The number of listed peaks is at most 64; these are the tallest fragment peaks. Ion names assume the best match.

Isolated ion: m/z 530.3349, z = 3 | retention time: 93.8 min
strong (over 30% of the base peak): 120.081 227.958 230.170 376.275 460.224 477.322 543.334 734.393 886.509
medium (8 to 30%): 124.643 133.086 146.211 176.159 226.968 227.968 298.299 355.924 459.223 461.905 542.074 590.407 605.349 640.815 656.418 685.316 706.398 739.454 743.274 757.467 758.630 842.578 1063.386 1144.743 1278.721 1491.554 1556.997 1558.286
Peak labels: 477.32 is y2+ | 543.33 is b3+ | 376.28 is y1+ | 230.17 is intact tag | 886.51 is b6+ | 590.41 is y3+ | 656.42 is b4+ | 739.45 is b5-H2O+ | 757.47 is b5+
Candidates:
* (+229.16)-IAELTELITK(+229.16) | 0.99
Formula: C67[13C]8H131N13[15N]2O21; Theoretical neutral mass: 1587.9853 Da; Precursor mass error: -1.5 ppm; Explained intensity: 34%; Bonds covered: 7 of 9; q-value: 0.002

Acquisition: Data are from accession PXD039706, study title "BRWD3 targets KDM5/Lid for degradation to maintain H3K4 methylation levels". Species: Drosophila melanogaster. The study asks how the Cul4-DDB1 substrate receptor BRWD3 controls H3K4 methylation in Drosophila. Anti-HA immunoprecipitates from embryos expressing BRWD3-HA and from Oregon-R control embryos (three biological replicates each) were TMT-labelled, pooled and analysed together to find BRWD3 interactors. Peptides were produced with trypsin as the protease. Mass spectrometer Orbitrap Fusion, fragmentation HCD.